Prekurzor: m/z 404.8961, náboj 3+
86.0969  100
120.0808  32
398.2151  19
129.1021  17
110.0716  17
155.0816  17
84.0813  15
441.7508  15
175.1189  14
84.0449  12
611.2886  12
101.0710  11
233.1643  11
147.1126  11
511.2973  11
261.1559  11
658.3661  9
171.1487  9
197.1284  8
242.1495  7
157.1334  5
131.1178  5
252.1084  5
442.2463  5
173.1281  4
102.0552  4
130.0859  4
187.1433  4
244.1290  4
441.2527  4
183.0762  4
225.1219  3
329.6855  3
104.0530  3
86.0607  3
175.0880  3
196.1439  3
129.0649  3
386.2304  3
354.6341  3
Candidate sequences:
#1 EALQLFIHNK (0.99)
PTMs: none
Molecular formula: C56H89N15O15
Calculated monoisotopic mass: 1211.6663 Da
Precursor error: +0.2 ppm
Cleavages seen: 6 of 9
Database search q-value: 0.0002
Taxon: Mus musculus
Residues whose order the peaks leave open: E1-Q4
Assigned peaks: y_1 (147.1126) | y_2 (261.1559) | y_3 (398.2151) | y_4 (511.2973) | y_5 (658.3661) | y_5 2+ (329.6855) | y_6 2+ (386.2304) | y_1-H2O (129.1021) | y_1-NH3 (130.0859) | y_2-NH3 (244.1290) | y_7-NH3 2+ (441.7508) | b_2-H2O (183.0762) | a_1 (102.0552) | int(LQ) (242.1495) | int(HN) (252.1084) | E-H2O immonium (84.0449) | K-NH3 immonium (84.0813) | L/I immonium (86.0969) | Q immonium (101.0710) | H immonium (110.0716) | F immonium (120.0808)

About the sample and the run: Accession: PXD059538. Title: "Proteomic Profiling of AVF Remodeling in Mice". Organism: Mus musculus. The study examines early vascular remodeling after arteriovenous fistula (AVF) creation in mice. Inferior vena cava tissue was collected at postoperative day 7 from AVF and sham-operated male mice and profiled by proteomics to find differentially expressed proteins and pathways. Experimental condition: material: inferior vena cava tissue; time: postoperative day 7. The proteins were cleaved with trypsin. The data come from Q Exactive HF.